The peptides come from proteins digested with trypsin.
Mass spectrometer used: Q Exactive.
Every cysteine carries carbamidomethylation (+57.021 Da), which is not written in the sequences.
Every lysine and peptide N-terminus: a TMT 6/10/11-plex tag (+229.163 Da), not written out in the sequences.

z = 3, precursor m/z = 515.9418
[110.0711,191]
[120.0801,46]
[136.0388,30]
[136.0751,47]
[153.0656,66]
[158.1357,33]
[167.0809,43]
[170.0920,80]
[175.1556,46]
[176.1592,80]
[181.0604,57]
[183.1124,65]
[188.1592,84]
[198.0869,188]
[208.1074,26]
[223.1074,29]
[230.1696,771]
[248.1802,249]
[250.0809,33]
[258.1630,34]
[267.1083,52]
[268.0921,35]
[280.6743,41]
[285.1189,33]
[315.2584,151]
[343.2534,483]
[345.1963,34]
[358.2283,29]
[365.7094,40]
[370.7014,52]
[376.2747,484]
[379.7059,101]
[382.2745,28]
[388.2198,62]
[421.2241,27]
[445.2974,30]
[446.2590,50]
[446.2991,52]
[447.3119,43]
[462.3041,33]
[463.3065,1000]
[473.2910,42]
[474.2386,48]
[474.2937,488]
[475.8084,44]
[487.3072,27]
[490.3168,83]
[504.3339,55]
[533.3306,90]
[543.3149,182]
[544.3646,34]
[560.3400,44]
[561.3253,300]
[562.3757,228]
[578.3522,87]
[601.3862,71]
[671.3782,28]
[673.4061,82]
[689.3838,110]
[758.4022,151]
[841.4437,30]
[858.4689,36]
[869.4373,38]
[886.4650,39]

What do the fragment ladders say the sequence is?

For the precursor at m/z 515.9418 in charge state 3+, the neutral mass is 1544.804 Da.

Starting from water plus a proton (19.018), the y series reads from the C-terminus:
y1 376.2747: +357.2569 = K(+229.16)
y2 463.3065: +87.0318 = S
y3 562.3757: +99.0692 = V
From the last y ion up to MH+: 983.44 = residues left unassigned

Take a proton (1.007) as the start and read the b series from the N-terminus:
b1 343.2534: +342.2461 = L/I with the terminal +229.16
b2 474.2937: +131.0403 = M
b3 561.3253: +87.0316 = S
b4 689.3838: +128.0585 = Q

The complement of y 562.3757 lies 295.06 from b 689.3838: residues left unassigned

Putting the steps together: LMSQ<gap 295.06>VSK. This is not a full sequence. Any L could be I.

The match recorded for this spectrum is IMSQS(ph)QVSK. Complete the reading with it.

Gap 295.06 -> S(ph)Q (295.057)
Calculated mass 1544.804 Da; observed 1544.804 Da.

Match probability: 0.99
Ions assigned: 230.1696 whole tag | 315.2584 a1 | 343.2534 b1 | 376.2747 y1 | 445.2974 y2-H2O | 446.2991 a2 | 463.3065 y2 | 474.2937 b2 | 533.3306 a3 | 543.3149 b3-H2O | 544.3646 y3-H2O | 561.3253 b3 | 562.3757 y3 | 671.3782 b4-H2O | 673.4061 y4-NH3 | 689.3838 b4 | 758.4022 b5-H3PO4 | 886.4650 b6-H3PO4